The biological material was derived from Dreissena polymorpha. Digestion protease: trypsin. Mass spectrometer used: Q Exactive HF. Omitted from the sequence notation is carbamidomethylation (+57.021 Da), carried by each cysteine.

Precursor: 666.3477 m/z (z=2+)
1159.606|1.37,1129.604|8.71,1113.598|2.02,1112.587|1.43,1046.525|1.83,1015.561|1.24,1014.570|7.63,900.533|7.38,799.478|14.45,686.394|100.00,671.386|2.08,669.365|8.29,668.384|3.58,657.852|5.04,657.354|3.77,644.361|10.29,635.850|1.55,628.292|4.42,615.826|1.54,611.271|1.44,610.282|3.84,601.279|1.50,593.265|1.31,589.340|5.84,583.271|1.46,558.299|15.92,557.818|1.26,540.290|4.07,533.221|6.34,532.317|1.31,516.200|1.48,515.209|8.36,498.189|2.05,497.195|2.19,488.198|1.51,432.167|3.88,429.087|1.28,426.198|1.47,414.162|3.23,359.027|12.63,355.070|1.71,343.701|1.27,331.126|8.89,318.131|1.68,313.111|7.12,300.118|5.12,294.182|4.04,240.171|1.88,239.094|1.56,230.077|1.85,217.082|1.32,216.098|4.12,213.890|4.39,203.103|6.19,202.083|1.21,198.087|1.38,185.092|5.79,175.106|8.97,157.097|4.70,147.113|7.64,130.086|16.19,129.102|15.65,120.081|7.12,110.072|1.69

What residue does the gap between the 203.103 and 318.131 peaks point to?
The match is aspartate (D): gap 115.028, residue mass 115.027.

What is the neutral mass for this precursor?
It is 1330.681 Da, since (m/z − 1.00728) × 2 gives that value.

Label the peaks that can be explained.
[(129.102, "y(1)-H2O"), (130.086, "y(1)-NH3"), (147.113, "y(1)"), (175.106, "a(2)"), (185.092, "b(2)-H2O"), (198.087, "internal-NT-H2O"), (202.083, "internal-DN-CO"), (203.103, "b(2)"), (216.098, "internal-NT"), (217.082, "internal-TD"), (230.077, "internal-DN"), (300.118, "b(3)-H2O"), (318.131, "b(3)"), (331.126, "internal-TDN"), (343.701, "y(6) 2+"), (414.162, "b(4)-H2O"), (515.209, "b(5)-H2O"), (532.317, "y(4)"), (533.221, "b(5)"), (540.290, "internal-PGTQR"), (589.340, "y(5)"), (615.826, "y(11) 2+"), (628.292, "b(6)-H2O"), (668.384, "y(6)-H2O"), (669.365, "y(6)-NH3"), (686.394, "y(6)"), (799.478, "y(7)"), (900.533, "y(8)"), (1014.570, "y(9)"), (1129.604, "y(10)")]

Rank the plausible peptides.
TTDNTLPGTQRK (very strong, 99%)

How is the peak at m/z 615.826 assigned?
m/z 615.826 = y(11) 2+; the last 11 residues (TDNTLPGTQRK), charge 2+.

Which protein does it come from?
F-actin cross-linking protein (DPMN_090261, A0A9D4KXE1), residues 300 to 311.